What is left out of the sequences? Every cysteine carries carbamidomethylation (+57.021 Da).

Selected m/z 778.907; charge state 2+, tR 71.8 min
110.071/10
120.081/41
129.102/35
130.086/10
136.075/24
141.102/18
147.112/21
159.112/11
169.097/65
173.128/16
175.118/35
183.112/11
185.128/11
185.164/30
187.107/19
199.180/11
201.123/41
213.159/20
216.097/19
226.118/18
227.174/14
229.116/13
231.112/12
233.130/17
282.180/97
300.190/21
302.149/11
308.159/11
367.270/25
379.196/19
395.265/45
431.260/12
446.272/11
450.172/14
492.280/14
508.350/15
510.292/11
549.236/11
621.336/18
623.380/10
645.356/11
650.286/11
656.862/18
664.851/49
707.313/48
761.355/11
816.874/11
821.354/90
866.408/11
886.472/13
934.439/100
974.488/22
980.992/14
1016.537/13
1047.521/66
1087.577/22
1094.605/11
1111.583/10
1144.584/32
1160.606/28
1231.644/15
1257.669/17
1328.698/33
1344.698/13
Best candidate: EVPALLLNGTVCDR (very high, 99%)
Formula: C66H113N19O22S
Monoisotopic mass: 1555.8028 Da
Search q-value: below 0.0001
Observed mass: 1555.799 Da
Annotation: 141.102: internal-PA-CO, 169.097: internal-PA, 175.118: y1+, 185.128: internal-AL, 199.180: internal-LL-CO, 201.123: a2+, 227.174: internal-LL, 229.116: b2+, 282.180: internal-PAL, 308.159: b3-H2O+, 379.196: b4-H2O+, 395.265: internal-PALL, 450.172: y3+, 492.280: b5-H2O+, 508.350: internal-PALLL, 510.292: b5+, 623.380: b6+, 650.286: y5+, 664.851: y12++, 707.313: y6+, 821.354: y7+, 934.439: y8+, 1047.521: y9+, 1160.606: y10+, 1231.644: y11+, 1328.698: y12+
Further peaks fit a co-eluting peptide: LVSIGAEEIVDGNLK/2 at m/z 778.93, with 147.112: y1+, 213.159: b2+, 300.190: b3+, 431.260: y4+, 645.356: y6+, 1144.584: y11+, 1257.669: y12+, 1344.698: y13+

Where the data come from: The analysed material came from Nasonia vitripennis. Proteolytic enzyme: trypsin. The data come from Q Exactive HF.